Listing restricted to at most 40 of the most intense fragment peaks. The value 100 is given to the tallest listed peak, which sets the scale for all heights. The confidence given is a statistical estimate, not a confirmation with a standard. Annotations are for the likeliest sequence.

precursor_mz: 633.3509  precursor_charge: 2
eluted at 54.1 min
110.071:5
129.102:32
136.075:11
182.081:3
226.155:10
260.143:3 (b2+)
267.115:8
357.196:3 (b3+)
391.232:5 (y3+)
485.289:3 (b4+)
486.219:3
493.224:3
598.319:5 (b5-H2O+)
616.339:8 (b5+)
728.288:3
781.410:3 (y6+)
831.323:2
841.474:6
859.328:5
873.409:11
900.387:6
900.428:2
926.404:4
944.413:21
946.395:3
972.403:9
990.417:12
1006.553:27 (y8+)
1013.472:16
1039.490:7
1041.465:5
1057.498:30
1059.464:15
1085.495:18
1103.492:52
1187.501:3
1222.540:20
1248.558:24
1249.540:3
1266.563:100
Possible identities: {"KMPKMKMPKF": "highly likely"}
Modified residues: none
Molecular formula: C58H100N14O11S3
Bond coverage: 5 of 9
Protein's organism: Homo sapiens

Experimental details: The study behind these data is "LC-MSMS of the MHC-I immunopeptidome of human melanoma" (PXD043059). The sample under study is from Homo sapiens. Experimental condition: extract: MHC class I immunoprecipitated peptides. Protease digestion: not performed. Acquisition instrument: orbitrap.